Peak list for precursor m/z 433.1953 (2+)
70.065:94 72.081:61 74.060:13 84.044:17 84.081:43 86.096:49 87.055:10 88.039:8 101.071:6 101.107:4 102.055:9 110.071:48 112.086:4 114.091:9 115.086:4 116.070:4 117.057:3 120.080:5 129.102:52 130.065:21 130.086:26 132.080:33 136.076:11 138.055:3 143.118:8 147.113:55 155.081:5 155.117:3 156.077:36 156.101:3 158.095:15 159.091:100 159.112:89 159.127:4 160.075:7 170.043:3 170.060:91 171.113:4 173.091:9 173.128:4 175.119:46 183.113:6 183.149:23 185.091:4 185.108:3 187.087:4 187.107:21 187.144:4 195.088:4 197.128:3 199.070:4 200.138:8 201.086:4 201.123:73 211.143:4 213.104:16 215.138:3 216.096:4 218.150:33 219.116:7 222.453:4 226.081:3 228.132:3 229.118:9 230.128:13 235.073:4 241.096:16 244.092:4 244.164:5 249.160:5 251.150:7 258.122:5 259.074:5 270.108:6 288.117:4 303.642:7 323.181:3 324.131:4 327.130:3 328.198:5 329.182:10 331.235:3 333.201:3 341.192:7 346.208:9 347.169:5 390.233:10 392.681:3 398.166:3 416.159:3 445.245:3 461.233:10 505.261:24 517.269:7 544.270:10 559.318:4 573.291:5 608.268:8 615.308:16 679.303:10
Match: WAM(+15.99)DQAK (99%)
PTMs: oxidation on M3 | Intensity explained: 34% | Protein match: Heparan sulfate 2-O-sulfotransferase 1 (HS2ST1, Q7LGA3) | Protein positions: 235-241 | Species: Homo sapiens | Residues the ladder does not order: none
Identified fragments: 147.113 is y1 +K, 218.150 is y2 +A, 346.208 is y3 +Q, 461.233 is y4 +D, 608.268 is y5 +M(+15.99), 679.303 is y6 +A, 258.122 is b2 +WA, 129.102 is y1-H2O, 130.086 is y1-NH3, 200.138 is y2-H2O, 201.123 is y2-NH3, 328.198 is y3-H2O, 329.182 is y3-NH3, 544.270 is y5-CH4SO, 615.308 is y6-CH4SO, 230.128 is a2, 84.044 is immonium Q-NH3, 84.081 is immonium K-NH3, 88.039 is immonium D, 101.071 is immonium Q, 101.107 is immonium K, 159.091 is immonium W

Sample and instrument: Species in the dataset: Caenorhabditis elegans and Homo sapiens. The protease used was trypsin. Fragment spectra were generated by HCD and measured on Q Exactive HF.